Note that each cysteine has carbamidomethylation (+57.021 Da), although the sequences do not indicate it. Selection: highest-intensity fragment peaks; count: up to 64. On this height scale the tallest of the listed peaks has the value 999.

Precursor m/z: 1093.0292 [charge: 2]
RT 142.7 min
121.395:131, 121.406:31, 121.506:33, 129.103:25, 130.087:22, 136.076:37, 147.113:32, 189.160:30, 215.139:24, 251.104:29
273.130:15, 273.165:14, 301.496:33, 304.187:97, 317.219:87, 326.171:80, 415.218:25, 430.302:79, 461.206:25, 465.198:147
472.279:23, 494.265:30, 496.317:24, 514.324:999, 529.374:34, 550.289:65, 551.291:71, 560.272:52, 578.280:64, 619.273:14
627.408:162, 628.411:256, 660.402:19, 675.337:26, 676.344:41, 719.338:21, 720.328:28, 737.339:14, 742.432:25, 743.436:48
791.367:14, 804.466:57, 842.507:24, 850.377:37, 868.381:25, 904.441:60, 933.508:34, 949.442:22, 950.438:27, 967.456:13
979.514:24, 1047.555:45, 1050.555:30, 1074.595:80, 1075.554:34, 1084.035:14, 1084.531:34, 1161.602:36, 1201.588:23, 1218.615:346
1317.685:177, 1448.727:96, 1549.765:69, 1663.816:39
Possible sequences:
#1 LTGSYNTMVGNNEGSMVLGLK 65%
#2 LTGSYNTMVGNNEGSMVLGIK 25%
These differ only by I and L, which have the same mass.
Peak identities under the best match:
129.103 y1-H2O+
130.087 y1-NH3+
136.076 imm. Y
147.113 y1+
215.139 b2+
317.219 y3+
430.302 y4+
529.374 y5+
619.273 b6-NH3+
719.338 b7-H2O+
804.466 y8+
850.377 b8-H2O+
868.381 b8+
933.508 y9+
949.442 b9-H2O+
950.438 b9-NH3+
967.456 b9+
1047.555 y10+
1084.035 precursor-H2O++
1084.531 precursor-NH3++
1161.602 y11+
1201.588 y12-NH3+
1218.615 y12+
1317.685 y13+
1448.727 y14+
1549.765 y15+
1663.816 y16+

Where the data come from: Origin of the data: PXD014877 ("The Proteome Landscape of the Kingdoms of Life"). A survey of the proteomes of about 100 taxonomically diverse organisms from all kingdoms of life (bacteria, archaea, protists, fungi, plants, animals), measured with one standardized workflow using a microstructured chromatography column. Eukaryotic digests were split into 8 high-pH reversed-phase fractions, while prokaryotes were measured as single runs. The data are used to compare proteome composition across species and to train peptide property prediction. The sample: organism: Gallus gallus; fraction: high-pH fraction 7. The protease here was trypsin. Peptides were fragmented with HCD and the spectra were recorded on Q Exactive.